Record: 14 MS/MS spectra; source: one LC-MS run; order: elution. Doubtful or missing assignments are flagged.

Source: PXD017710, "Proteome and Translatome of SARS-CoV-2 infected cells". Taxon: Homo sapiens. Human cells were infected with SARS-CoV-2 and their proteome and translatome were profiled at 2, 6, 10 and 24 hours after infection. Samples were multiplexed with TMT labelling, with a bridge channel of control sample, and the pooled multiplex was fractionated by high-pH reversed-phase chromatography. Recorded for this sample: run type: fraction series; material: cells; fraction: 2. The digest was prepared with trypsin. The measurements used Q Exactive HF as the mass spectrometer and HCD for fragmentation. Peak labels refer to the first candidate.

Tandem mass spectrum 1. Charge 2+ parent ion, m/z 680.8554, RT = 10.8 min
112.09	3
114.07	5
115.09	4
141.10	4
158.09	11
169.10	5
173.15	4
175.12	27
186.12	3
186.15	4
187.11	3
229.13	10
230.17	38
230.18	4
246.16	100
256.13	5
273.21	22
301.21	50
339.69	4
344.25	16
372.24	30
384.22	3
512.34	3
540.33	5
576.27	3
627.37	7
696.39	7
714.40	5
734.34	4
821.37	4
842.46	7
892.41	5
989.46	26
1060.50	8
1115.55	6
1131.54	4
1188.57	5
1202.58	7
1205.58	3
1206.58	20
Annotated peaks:
246.16	y2+
301.21	b1+
230.17	intact tag
372.24	b2+
175.12	y1+
989.46	y11+
273.21	a1+
344.25	a2+
158.09	y1-NH3+
229.13	y2-NH3+
1060.50	y12+
842.46	b8+
627.37	b5+
696.39	b6-H2O+
1115.55	b11+
540.33	b4+
256.13	internal-PAS
714.40	b6+
892.41	y10+
169.10	internal-AP
141.10	internal-AP-CO
734.34	y8+
821.37	y9+
112.09	Imm-R-NH3
576.27	y6+
512.34	a4+
Top candidate: (tmt)-AAPASSAGASDAR, probability 0.99
Share of listed intensity explained: 85%

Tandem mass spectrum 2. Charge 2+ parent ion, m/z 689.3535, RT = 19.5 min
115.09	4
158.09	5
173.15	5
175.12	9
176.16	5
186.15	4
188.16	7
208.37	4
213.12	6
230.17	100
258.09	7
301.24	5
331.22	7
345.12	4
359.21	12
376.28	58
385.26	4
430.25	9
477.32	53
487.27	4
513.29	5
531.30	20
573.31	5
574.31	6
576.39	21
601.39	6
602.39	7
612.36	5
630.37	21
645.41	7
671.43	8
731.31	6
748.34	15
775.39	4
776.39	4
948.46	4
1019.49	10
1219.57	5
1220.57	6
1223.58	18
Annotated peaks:
230.17	intact tag
630.37	b4+
531.30	b3+
748.34	y7+
359.21	b1+
1019.49	y10+
175.12	y1+
430.25	b2+
331.22	a1+
731.31	y7-NH3+
158.09	y1-NH3+
612.36	b4-H2O+
513.29	b3-H2O+
948.46	y9+
345.12	internal-PC(cam)S
Top candidate: (tmt)-EATVPC(cam)SATGR, probability 0.99
Share of listed intensity explained: 47%

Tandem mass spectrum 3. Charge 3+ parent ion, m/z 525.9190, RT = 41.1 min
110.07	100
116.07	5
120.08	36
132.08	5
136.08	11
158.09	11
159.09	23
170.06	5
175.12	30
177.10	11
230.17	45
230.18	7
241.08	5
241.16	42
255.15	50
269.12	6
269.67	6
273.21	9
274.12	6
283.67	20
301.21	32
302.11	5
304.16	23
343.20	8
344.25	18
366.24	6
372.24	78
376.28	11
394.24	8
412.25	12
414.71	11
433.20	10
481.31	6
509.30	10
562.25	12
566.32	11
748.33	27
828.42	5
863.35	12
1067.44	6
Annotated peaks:
110.07	Imm-H
372.24	b2+
255.15	b3++
230.17	intact tag
120.08	Imm-F
301.21	b1+
175.12	y1+
748.33	y5+
304.16	y2+
159.09	Imm-W
283.67	b4++
344.25	a2+
863.35	y6+
562.25	y4+
414.71	b6++
158.09	y1-NH3+
566.32	b4+
433.20	y3+
509.30	b3+
273.21	a1+
481.31	a3+
1067.44	y8+
274.12	internal-DW-CO
828.42	b6+
302.11	internal-DW
Top candidate: (tmt)-AAHGFDWEEER, probability 0.99
Share of listed intensity explained: 80%

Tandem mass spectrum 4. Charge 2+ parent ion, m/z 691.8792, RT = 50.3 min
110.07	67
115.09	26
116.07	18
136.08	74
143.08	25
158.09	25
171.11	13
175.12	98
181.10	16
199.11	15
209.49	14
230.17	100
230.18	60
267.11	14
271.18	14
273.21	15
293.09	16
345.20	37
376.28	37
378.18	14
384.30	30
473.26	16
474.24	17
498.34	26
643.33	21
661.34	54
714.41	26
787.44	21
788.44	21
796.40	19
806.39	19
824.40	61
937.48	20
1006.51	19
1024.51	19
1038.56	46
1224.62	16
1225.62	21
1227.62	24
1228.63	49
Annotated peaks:
230.17	intact tag
175.12	y1+
136.08	Imm-Y
824.40	b5+
661.34	b4+
1038.56	y9+
345.20	b1+
158.09	y1-NH3+
643.33	b4-H2O+
937.48	b6+
796.40	a5+
1024.51	b7+
806.39	b5-H2O+
1006.51	b7-H2O+
473.26	b2+
271.18	y2-NH3+
Top candidate: (tmt)-DQSTYISAIR, probability 0.99
Share of listed intensity explained: 52%

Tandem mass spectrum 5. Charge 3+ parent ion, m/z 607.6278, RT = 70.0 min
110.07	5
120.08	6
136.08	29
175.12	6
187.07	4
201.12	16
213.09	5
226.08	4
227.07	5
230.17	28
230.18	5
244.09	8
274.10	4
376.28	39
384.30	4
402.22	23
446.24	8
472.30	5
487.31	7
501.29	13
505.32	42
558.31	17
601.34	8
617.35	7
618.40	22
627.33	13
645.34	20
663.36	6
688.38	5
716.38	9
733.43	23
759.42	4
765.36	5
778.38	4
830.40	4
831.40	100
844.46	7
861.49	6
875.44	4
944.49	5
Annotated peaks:
136.08	Imm-Y
230.17	intact tag
446.24	b2+
120.08	Imm-F
663.36	y5+
175.12	y1+
765.36	b5-H2O+
778.38	y6+
875.44	y7+
Top candidate: (tmt)-SEYSSYPDINFNR, probability 0.90
Share of listed intensity explained: 18%

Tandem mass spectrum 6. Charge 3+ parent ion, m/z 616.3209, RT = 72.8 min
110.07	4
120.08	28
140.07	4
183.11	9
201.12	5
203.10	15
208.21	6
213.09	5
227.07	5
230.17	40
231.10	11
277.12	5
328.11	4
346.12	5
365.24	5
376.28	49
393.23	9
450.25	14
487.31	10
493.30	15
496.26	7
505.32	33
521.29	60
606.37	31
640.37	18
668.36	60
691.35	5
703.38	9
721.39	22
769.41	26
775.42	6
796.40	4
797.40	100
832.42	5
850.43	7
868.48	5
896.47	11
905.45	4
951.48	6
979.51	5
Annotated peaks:
797.40	b5+
521.29	b3+
668.36	b4+
376.28	y1+
230.17	intact tag
505.32	y2+
606.37	y3+
120.08	Imm-F
769.41	a5+
721.39	y4+
640.37	a4+
493.30	a3+
203.10	internal-TE-CO
450.25	b2+
896.47	b6+
231.10	internal-TE
487.31	y2-H2O+
393.23	b1+
703.38	y4-H2O+
183.11	internal-VT-H2O
850.43	y5+
951.48	y6+
277.12	internal-FE
832.42	y5-H2O+
201.12	internal-VT
213.09	internal-TE-H2O
346.12	internal-TED
365.24	a1+
868.48	a6+
979.51	b7-H2O+
328.11	internal-TED-H2O
Top candidate: (tmt)-YGAFEVTEDTEK(tmt), probability 0.99
Share of listed intensity explained: 93%

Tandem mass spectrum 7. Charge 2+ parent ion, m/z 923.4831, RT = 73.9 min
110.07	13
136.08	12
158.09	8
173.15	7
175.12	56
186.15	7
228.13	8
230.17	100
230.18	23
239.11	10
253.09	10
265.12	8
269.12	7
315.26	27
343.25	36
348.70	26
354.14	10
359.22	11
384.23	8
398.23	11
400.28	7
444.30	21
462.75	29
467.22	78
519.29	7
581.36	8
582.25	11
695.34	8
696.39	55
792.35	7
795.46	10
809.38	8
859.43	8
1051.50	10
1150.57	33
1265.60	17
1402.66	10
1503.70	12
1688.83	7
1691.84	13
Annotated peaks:
230.17	intact tag
467.22	y3+
175.12	y1+
696.39	b4+
343.25	b1+
1150.57	y9+
462.75	b6++
315.26	a1+
444.30	b2+
1265.60	y10+
110.07	Imm-H
1503.70	y12+
136.08	Imm-Y
582.25	y4+
253.09	internal-HD
354.14	internal-THD
1402.66	y11+
1051.50	y8+
795.46	b5+
239.11	internal-TH
581.36	b3+
158.09	y1-NH3+
809.38	y6+
695.34	y5+
228.13	internal-LN
519.29	b7++
792.35	y6-NH3+
Top candidate: (tmt)-LTHDVELNLDYER, probability 0.99
Share of listed intensity explained: 81%

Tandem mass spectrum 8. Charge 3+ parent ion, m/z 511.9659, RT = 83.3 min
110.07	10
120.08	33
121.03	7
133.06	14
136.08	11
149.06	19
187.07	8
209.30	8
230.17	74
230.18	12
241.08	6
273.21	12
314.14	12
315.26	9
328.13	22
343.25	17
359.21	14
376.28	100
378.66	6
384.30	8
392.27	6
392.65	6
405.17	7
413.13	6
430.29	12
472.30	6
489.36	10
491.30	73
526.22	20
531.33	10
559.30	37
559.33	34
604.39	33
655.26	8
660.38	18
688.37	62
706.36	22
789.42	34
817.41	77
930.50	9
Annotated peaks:
376.28	y1+
817.41	b5+
230.17	intact tag
491.30	y2+
688.37	b4+
559.33	b3+
789.42	a5+
604.39	y3+
660.38	a4+
343.25	b1+
430.29	b2+
531.33	a3+
315.26	a1+
930.50	b6+
Top candidate: (tmt)-LSEEELLDK(tmt), probability 0.99
Share of listed intensity explained: 63%

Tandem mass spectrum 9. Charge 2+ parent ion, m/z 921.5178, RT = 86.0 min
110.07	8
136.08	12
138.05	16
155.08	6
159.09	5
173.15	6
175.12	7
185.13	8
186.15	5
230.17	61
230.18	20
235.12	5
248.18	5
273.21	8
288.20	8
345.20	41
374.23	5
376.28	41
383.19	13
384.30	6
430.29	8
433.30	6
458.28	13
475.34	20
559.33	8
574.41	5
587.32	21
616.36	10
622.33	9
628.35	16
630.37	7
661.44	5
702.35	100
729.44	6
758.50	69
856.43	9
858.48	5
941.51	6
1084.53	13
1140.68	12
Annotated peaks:
702.35	b4+
758.50	y5+
230.17	intact tag
376.28	y1+
345.20	b1+
587.32	b3+
475.34	y2+
458.28	b2+
383.19	internal-DPGI
1084.53	b8+
1140.68	y9+
856.43	b6+
559.33	a3+
430.29	a2+
155.08	internal-PG
574.41	y3+
661.44	y4+
Top candidate: (tmt)-DLEDPGIDPSVVK(tmt), probability 0.99
Share of listed intensity explained: 70%

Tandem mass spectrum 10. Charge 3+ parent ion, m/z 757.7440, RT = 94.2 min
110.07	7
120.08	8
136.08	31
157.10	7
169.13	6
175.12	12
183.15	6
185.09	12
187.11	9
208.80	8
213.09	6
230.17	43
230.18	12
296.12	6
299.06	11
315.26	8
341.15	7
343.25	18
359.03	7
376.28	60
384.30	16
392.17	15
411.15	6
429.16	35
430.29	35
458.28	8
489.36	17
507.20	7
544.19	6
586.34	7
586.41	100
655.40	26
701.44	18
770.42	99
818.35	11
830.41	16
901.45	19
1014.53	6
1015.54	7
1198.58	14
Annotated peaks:
586.41	y3+
770.42	b5+
376.28	y1+
230.17	intact tag
429.16	internal-DPSE
430.29	b2+
655.40	b4+
343.25	b1+
701.44	y4+
489.36	y2+
1198.58	b9+
185.09	internal-SP
187.11	internal-VS
315.26	a1+
341.15	internal-PQD
157.10	internal-SP-CO
213.09	internal-DP
Top candidate: (tmt)-LSPQDPSEDVSSVDPLK(tmt), probability 0.99
Share of listed intensity explained: 68%

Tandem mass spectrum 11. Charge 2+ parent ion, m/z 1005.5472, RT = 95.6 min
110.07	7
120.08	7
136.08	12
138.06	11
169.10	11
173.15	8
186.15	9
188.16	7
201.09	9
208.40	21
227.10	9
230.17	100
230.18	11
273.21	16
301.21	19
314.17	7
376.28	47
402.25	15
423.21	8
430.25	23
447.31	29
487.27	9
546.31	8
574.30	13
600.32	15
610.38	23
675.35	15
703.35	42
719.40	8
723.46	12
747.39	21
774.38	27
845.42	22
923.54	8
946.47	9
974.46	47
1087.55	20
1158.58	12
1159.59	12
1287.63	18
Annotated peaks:
230.17	intact tag
376.28	y1+
974.46	b8+
703.35	b5+
447.31	y2+
774.38	b6+
430.25	b2+
610.38	y3+
845.42	b7+
1087.55	b9+
301.21	b1+
1287.63	b11+
273.21	a1+
675.35	a5+
402.25	a2+
574.30	b4+
723.46	y4+
136.08	Imm-Y
1159.59	b10+ 13C
1158.58	b10+
201.09	internal-EA
487.27	b3+
946.47	a8+
923.54	y6+
546.31	a4+
314.17	internal-AEL
Top candidate: (tmt)-AEGSEAAELAEIYAK(tmt), probability 0.99
Share of listed intensity explained: 79%

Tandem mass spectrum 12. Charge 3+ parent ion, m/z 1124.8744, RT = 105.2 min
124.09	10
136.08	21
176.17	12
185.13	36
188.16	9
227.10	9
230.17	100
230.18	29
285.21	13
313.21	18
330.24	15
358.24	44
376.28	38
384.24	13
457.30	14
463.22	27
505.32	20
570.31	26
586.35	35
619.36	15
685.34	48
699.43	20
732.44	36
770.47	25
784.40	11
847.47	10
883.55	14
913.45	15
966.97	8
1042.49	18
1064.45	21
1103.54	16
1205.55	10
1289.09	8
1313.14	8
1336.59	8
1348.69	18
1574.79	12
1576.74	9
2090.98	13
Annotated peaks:
230.17	intact tag
685.34	b5-CH4SO+
376.28	y1+
732.44	y4+
570.31	b4-CH4SO+
136.08	Imm-Y
505.32	y2+
1042.49	b8-CH4SO+
1348.69	y9+
1103.54	precursor-CH4SO+++
619.36	y3+
913.45	b7-CH4SO+
384.24	b2-CH4SO+
1574.79	y11+
784.40	b6-CH4SO+
1205.55	b9-CH4SO+
847.47	y5+
1336.59	b10-CH4SO+
Top candidate: (tmt)-M(ox)AADDVEEYMIERPEPEFQDLNEK(tmt), probability 0.75; or (tmt)-MAADDVEEYM(ox)IERPEPEFQDLNEK(tmt), probability 0.15
The site of the modification is ambiguous.

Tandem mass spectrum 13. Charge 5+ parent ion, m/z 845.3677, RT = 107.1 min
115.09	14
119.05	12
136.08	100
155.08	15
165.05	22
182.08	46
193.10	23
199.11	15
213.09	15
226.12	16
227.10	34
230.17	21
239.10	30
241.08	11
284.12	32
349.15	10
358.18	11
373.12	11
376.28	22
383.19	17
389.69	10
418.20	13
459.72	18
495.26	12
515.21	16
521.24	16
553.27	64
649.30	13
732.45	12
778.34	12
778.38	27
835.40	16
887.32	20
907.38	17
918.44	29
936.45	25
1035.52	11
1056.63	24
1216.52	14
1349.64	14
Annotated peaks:
136.08	Imm-Y
553.27	b2+
182.08	y1+
227.10	internal-PE
284.12	internal-PGE
239.10	y2+
918.44	b6-H2O+
778.38	b4+
936.45	b6+
230.17	intact tag
383.19	internal-PGEV
521.24	internal-YPPY
226.12	internal-PQ
515.21	internal-PSGTGD
835.40	b5+
155.08	internal-PG
199.11	internal-PE-CO
213.09	internal-PD
1216.52	y10+
1349.64	b11+
649.30	internal-PPYYQ
778.34	internal-PPYYQE
373.12	internal-DC(cam)P
1035.52	b7+
358.18	internal-YPP
Top candidate: (tmt)-YC(cam)PQGTVADGAPSGTGDC(cam)PDPGEVPEYPPYYQEEAGY, probability 0.90
Share of listed intensity explained: 72%

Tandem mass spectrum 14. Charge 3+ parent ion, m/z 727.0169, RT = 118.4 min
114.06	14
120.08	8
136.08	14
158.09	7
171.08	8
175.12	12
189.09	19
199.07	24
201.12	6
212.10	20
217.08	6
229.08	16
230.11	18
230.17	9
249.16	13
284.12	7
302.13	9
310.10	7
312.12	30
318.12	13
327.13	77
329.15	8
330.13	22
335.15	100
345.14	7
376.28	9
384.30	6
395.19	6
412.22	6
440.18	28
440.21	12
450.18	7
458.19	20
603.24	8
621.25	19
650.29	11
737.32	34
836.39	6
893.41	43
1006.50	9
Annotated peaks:
335.15	y2+
327.13	internal-PND
893.41	y8+
737.32	y6+
312.12	b3-H2O+
440.18	b4-H2O+
199.07	internal-DT-H2O
330.13	b3+
458.19	b4+
212.10	internal-PN
621.25	b5+
189.09	internal-DT-CO
230.11	internal-TQ
229.08	b2+
114.06	b1+
136.08	Imm-Y
318.12	y2-NH3+
440.21	internal-LPND
175.12	y1+
650.29	y5+
302.13	a3+
1006.50	y9+
603.24	b5-H2O+
158.09	y1-NH3+
345.14	internal-DTQ
450.18	y3+
217.08	internal-DT
836.39	y7+
201.12	internal-SL
Top candidate: (ac)-ADTQYILPNDIGVSSLDC(cam)R, probability 0.99
Share of listed intensity explained: 88%